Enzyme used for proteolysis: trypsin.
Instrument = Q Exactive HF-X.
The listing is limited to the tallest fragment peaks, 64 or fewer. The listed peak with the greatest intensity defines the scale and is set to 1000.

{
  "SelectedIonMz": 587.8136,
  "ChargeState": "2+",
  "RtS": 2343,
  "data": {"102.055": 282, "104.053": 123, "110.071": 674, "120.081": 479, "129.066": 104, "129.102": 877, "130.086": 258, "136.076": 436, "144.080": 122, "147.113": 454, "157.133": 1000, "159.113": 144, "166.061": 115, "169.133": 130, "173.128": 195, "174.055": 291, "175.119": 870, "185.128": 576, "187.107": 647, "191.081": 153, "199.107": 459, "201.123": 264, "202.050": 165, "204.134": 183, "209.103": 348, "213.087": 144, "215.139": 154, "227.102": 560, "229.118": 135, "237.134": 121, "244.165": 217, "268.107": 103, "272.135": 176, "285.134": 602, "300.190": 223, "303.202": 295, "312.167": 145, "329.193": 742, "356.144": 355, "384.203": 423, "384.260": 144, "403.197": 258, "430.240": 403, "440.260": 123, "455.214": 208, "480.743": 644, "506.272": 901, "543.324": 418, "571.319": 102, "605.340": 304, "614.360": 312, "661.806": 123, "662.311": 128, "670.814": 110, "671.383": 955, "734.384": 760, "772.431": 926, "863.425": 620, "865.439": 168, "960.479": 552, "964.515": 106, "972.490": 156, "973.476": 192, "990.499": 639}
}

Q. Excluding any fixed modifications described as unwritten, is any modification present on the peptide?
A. Yes. To report: dioxidation on W3.

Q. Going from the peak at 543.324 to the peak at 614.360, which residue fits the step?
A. For a gap of 71.036, the match is alanine (A), with residue mass 71.037.

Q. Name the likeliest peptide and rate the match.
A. {"ALW(+31.99)TGALTPGR": "90%"}

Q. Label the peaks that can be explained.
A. 157.133 = a2 | 175.119 = y1 | 185.128 = b2 | 312.167 = y3-NH3 | 329.193 = y3 | 403.197 = b3 | 430.240 = y4 | 543.324 = y5 | 614.360 = y6 | 671.383 = y7 | 772.431 = y8 | 972.490 = y9-H2O | 973.476 = y9-NH3 | 990.499 = y9

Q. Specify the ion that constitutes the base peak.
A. m/z 157.133 is assigned as a2, that is, the first 2 residues (AL), charge 1+, minus CO.